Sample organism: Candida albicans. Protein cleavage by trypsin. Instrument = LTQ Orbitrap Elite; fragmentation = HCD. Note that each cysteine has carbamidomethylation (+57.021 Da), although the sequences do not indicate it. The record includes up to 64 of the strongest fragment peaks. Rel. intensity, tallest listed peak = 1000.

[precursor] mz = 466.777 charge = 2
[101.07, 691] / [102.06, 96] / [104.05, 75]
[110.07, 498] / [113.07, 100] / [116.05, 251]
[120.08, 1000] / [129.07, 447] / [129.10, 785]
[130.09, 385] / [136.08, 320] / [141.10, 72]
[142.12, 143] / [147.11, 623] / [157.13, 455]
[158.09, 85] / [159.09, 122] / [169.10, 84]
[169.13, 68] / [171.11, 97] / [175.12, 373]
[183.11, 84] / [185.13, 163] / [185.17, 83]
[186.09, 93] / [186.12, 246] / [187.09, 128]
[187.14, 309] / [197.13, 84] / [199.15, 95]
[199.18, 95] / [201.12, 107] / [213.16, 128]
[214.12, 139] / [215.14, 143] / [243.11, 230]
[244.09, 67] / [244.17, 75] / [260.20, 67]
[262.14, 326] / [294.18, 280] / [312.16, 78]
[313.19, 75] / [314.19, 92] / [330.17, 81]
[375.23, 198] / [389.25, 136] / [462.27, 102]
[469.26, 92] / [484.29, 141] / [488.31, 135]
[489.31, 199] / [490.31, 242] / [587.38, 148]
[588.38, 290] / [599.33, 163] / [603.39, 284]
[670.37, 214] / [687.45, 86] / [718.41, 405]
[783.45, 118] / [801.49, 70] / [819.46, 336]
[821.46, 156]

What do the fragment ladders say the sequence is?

With a charge of 2+, the precursor at m/z 466.777 amounts to 931.539 Da as a neutral molecule.

y series, C-terminal residue first, counted from water plus a proton (19.018):
y1 175.12: +156.10 = R
y3 389.25: +214.13 = a gap that fits L/I + T (order open)
y4 490.31: +101.06 = T
y5 603.39: +113.08 = L/I
y6 718.41: +115.02 = D
y7 819.46: +101.05 = T
Taking the last y ion from MH+ leaves 113.09 = L/I

b series | from N-terminus | start H+ (1.007):
b2 215.14: +214.13 = a gap that fits L/I + T (order open)
b3 330.17: +115.03 = D

Reading, N- to C-terminus: LTDLT[214.13 Da]R (unresolved stretches are given as masses). Read L as L or I.

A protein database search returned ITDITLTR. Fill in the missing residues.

Gap 214.13 -> LT (214.132)
Total: 931.534 Da calculated, 931.539 Da from the precursor.

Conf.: almost certain
Peak assignments: y1 at 175.12; y3 at 389.25; y4 at 490.31; y5 at 603.39; y6 at 718.41; y7 at 819.46; b2 at 215.14; b3 at 330.17; y1-NH3 at 158.09; b2-H2O at 197.13; b3-H2O at 312.16; a2 at 187.14